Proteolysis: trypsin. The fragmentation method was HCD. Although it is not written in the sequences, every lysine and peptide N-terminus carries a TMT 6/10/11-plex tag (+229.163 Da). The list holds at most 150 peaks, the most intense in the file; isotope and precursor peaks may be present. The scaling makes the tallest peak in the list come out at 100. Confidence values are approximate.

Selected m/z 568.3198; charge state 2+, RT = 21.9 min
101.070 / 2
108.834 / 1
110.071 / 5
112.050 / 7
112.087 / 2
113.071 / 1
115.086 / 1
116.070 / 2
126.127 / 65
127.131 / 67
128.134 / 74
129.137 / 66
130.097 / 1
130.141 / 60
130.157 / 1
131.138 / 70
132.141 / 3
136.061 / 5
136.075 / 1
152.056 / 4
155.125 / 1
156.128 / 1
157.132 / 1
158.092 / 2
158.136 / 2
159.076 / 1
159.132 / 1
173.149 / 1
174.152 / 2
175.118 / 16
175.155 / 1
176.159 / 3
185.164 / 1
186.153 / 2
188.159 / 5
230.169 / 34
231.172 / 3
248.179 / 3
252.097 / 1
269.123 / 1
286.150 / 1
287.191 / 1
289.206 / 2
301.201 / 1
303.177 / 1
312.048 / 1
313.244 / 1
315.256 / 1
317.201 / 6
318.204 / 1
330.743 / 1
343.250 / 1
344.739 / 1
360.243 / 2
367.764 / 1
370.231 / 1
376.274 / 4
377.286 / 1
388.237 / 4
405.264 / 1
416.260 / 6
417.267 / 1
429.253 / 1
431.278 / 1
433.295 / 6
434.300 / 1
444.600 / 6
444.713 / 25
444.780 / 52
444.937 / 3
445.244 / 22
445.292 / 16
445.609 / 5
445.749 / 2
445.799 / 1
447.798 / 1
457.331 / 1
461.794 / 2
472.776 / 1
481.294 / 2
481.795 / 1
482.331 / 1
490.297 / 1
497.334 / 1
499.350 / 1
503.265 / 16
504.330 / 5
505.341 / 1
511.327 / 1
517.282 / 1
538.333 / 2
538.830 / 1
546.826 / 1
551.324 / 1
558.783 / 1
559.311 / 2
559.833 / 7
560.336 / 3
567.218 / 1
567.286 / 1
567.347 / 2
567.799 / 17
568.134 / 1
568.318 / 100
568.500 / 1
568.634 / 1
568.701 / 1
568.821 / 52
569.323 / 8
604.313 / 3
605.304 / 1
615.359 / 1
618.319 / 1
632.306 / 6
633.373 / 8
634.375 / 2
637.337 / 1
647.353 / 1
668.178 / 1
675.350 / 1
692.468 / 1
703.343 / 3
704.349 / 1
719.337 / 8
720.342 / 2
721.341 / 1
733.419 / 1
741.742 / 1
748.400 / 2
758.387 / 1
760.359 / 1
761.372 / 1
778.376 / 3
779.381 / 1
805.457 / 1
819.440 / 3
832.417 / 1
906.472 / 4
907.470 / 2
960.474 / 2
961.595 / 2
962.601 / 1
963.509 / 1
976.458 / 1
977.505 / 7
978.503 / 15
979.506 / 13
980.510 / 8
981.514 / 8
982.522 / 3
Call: SADEAGK [0.90]
Elemental formula: C42[13C]8H84N10[15N]2O17 | Error: -3.2 ppm | Matched intensity: 59% | Cleavages seen: 6 of 6 | Measured neutral mass: 1134.625 Da
Ion assignments:
- 126.127: reporter ion
- 127.131: reporter ion
- 128.134: reporter ion
- 129.137: reporter ion
- 130.141: reporter ion
- 131.138: reporter ion
- 132.141: reporter ion M+1
- 230.169: cleaved tag
- 231.172: cleaved tag M+1
- 289.206: a1+
- 317.201: b1+
- 318.204: b1+ M+1
- 360.243: a2+
- 370.231: b2-H2O+
- 376.274: y1+
- 388.237: b2+
- 433.295: y2+
- 434.300: y2+ M+1
- 503.265: b3+
- 504.330: y3+
- 559.311: precursor-H2O++
- 568.318: precursor++
- 604.313: a4+
- 615.359: y4-H2O+
- 632.306: b4+
- 633.373: y4+
- 634.375: y4+ M+1
- 675.350: a5+
- 703.343: b5+
- 704.349: b5+ M+1
- 748.400: y5+
- 760.359: b6+
- 819.440: y6+